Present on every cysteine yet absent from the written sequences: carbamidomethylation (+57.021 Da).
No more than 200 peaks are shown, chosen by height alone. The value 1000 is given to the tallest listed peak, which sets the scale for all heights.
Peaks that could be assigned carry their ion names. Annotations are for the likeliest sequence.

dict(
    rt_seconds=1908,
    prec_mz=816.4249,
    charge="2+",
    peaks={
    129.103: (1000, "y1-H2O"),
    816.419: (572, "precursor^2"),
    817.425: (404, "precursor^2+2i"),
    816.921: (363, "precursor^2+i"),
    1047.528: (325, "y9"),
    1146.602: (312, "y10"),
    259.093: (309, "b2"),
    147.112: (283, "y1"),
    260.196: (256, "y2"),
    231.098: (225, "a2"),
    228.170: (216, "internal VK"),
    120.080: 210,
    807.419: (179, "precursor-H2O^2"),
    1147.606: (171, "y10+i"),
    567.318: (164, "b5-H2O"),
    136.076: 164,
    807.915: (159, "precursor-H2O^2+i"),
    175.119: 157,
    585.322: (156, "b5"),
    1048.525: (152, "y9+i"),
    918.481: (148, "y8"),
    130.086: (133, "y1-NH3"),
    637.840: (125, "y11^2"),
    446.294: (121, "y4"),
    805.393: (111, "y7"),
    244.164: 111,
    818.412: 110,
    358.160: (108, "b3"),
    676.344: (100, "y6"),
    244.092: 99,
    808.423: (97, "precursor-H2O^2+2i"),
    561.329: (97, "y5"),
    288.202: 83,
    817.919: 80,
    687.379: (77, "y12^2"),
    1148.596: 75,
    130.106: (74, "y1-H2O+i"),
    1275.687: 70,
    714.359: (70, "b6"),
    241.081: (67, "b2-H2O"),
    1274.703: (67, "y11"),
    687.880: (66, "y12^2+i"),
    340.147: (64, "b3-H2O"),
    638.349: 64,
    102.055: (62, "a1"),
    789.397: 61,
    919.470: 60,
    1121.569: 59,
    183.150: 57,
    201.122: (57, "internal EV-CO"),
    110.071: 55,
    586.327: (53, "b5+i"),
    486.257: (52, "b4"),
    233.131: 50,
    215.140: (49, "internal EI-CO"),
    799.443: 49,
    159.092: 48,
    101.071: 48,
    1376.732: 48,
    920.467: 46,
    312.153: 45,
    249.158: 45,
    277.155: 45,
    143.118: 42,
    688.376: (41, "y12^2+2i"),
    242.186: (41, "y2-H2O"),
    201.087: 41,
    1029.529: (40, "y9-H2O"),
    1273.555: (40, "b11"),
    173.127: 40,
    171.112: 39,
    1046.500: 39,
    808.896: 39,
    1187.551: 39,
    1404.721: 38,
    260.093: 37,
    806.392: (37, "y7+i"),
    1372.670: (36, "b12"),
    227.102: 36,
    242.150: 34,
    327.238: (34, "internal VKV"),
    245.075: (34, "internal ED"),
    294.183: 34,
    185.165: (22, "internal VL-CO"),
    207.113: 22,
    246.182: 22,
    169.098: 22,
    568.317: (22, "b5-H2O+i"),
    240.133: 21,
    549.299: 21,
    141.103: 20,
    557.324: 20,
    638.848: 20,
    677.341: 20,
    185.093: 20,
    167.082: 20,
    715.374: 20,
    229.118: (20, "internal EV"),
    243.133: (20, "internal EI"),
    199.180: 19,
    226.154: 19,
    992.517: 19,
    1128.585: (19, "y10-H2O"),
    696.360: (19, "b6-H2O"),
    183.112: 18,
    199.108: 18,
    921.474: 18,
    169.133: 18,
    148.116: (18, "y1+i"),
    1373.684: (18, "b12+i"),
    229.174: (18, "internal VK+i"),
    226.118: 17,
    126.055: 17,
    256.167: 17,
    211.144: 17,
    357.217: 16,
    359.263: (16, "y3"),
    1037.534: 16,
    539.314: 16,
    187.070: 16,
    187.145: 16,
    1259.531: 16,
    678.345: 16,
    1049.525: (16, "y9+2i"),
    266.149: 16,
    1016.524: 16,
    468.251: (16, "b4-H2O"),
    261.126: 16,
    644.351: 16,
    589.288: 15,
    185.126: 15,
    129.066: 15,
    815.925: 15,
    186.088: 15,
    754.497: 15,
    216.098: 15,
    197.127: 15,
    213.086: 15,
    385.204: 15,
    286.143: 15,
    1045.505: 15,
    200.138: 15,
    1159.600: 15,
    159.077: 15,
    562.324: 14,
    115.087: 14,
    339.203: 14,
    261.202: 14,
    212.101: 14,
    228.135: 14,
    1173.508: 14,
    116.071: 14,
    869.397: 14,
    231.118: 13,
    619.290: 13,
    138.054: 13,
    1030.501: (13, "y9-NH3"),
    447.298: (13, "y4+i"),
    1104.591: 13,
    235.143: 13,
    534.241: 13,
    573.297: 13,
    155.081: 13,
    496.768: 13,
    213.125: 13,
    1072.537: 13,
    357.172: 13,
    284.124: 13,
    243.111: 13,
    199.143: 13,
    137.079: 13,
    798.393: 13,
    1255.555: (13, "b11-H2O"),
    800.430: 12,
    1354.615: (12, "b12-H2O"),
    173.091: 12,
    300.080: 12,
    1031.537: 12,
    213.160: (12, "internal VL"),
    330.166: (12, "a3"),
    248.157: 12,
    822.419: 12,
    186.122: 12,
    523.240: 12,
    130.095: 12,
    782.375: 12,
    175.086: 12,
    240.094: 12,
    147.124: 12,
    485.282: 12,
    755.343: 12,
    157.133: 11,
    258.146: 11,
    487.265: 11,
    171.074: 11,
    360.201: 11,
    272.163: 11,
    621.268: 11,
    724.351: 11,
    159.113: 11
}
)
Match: EEVKVEIEDDSVLK (very strong)
Formula: C70H118N16O28
Calculated monoisotopic mass: 1630.8301 Da
Precursor mass error: +3.1 ppm
Share of listed intensity explained: 66%
Order taken from the database: none

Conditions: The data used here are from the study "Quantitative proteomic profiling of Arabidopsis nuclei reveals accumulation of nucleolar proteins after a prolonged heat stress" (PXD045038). Sample organism: Arabidopsis thaliana. The study asks how heat stress changes the nuclear proteome of Arabidopsis seedlings. Nuclei were isolated from 15-day-old Col-0 seedlings at 22 °C, after 37 °C for 4 h or 24 h, and after 24 h recovery at 22 °C, with three biological replicates each, and analysed by label-free quantification. Recorded for this sample: strain: Col-0; material: seedling nuclei; time: 15-day-old seedlings; medium: MS medium with 1% sucrose; extract: nuclear protein extract. Peptides were generated by digestion with trypsin. These spectra were measured on Q Exactive Plus.